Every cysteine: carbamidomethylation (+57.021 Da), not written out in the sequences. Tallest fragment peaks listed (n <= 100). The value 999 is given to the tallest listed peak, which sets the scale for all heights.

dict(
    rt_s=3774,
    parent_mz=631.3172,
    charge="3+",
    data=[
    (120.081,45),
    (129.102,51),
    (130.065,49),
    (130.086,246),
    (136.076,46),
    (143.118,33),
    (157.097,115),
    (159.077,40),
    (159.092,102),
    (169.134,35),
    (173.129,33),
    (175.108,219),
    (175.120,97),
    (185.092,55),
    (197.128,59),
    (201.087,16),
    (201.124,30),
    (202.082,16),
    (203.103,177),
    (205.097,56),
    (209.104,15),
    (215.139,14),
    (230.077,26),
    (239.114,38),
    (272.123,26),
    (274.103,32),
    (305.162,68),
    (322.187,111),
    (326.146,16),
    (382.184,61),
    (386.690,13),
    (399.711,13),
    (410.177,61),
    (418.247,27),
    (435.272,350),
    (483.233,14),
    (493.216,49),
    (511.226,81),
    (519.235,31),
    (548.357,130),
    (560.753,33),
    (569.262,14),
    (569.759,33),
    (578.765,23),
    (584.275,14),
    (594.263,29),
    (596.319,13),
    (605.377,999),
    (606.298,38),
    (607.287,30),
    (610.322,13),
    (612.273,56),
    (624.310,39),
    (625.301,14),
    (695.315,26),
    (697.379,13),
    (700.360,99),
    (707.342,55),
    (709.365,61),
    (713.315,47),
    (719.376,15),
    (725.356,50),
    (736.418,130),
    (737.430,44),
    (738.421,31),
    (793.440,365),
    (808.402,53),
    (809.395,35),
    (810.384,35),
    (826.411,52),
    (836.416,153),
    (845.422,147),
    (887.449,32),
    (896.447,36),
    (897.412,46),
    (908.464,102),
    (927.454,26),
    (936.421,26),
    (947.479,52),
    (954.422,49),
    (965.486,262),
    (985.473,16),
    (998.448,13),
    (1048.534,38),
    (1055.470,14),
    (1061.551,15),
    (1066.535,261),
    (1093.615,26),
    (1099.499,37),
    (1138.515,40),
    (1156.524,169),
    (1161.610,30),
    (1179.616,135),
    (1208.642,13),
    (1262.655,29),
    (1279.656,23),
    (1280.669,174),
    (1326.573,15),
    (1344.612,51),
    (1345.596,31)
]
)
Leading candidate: TTSNAHTLTGDGMGIIFR, 0.99
Modified residues: none | Elemental formula: C80H130N24O27S | Calculated monoisotopic mass: 1890.9258 Da | Precursor mass error: +2.1 ppm | Bond coverage: 14 of 17 | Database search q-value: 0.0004 | Measured neutral mass: 1890.930 Da
Peak labels:
175.120: y1
322.187: y2
435.272: y3
548.357: y4
605.377: y5
736.418: y6
793.440: y7
908.464: y8
965.486: y9
1066.535: y10
1179.616: y11
1280.669: y12
709.365: y13²⁺
845.422: y16²⁺
203.103: b2
612.273: b6
713.315: b7
826.411: b8
927.454: b9
1099.499: b11
1156.524: b12
578.765: b12²⁺
305.162: y2-NH3
418.247: y3-NH3
947.479: y9-H2O
1048.534: y10-H2O
1161.610: y11-H2O
1262.655: y12-H2O
700.360: y13-H2O²⁺
836.416: y16-H2O²⁺
185.092: b2-H2O
272.123: b3-H2O
594.263: b6-H2O
695.315: b7-H2O
808.402: b8-H2O
1138.515: b12-H2O
569.759: b12-H2O²⁺
1326.573: b14-H2O
175.108: a2
584.275: a6
159.077: internal TG
197.128: internal TL-H2O
202.082: internal SN
209.104: internal AH
215.139: internal TL
230.077: internal GDG
239.114: internal HT
274.103: internal TGD
410.177: internal SNAH
120.081: imm(F)

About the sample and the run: Digest: trypsin. Instrument used: Q Exactive. Fragmentation used: HCD.